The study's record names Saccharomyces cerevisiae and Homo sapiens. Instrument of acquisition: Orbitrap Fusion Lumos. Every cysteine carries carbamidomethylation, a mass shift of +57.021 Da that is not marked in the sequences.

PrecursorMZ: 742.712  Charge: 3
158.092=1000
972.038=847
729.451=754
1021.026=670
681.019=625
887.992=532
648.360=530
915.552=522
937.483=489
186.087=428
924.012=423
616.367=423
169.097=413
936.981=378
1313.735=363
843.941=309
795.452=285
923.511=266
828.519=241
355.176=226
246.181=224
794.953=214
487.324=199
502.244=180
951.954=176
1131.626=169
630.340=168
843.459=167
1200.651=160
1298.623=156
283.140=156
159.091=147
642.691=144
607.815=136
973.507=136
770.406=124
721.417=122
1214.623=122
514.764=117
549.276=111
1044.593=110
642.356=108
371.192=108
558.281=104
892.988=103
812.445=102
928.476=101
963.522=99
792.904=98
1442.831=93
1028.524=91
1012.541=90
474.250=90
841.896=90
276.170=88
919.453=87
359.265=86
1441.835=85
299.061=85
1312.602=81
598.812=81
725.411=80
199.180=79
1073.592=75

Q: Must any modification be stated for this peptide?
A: Yes, specifically phosphorylation on S9.

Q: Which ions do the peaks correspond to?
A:
- 246.181: y2 +VK
- 359.265: y3 +I
- 487.324: y4 +Q
- 616.367: y5 +E
- 729.451: y6 +I
- 828.519: y7 +V
- 915.552: y8 +S
- 1044.593: y9 +E
- 1131.626: y10 +S
- 1298.623: y11 +S[Phospho]
- 770.406: y13 2+ +KL
- 843.941: y14 2+ +F
- 936.981: y15 2+ +W
- 1021.026: y17 2+ +PA
- 681.019: y17 3+
- 186.087: b2 +NA
- 283.140: b3 +P
- 1200.651: y11-H3PO4
- 1313.735: y12-H3PO4
- 1441.835: y13-H3PO4
- 721.417: y13-H3PO4 2+
- 794.953: y14-H3PO4 2+
- 887.992: y15-H3PO4 2+
- 923.511: y16-H3PO4 2+
- 972.038: y17-H3PO4 2+
- 158.092: a2
- 169.097: internal AP
- 276.170: internal FK
- 355.176: internal PAW
- 371.192: internal IEQ
- 502.244: internal PAWF
- 630.340: internal PAWFK
- 159.091: imm. W
- 795.452: y14-H3PO4 2+ 13C
- 924.012: y16-H3PO4 2+ 13C
- 937.483: y15 2+ 13C
- 1442.831: y13-H3PO4 13C

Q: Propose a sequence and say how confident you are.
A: NAPAWFKLS[Phospho]SESVIEQIVK
Confidence: 90%
Other possibilities: NAPAWFKLSS[Phospho]ESVIEQIVK, 10%
Localization is not certain.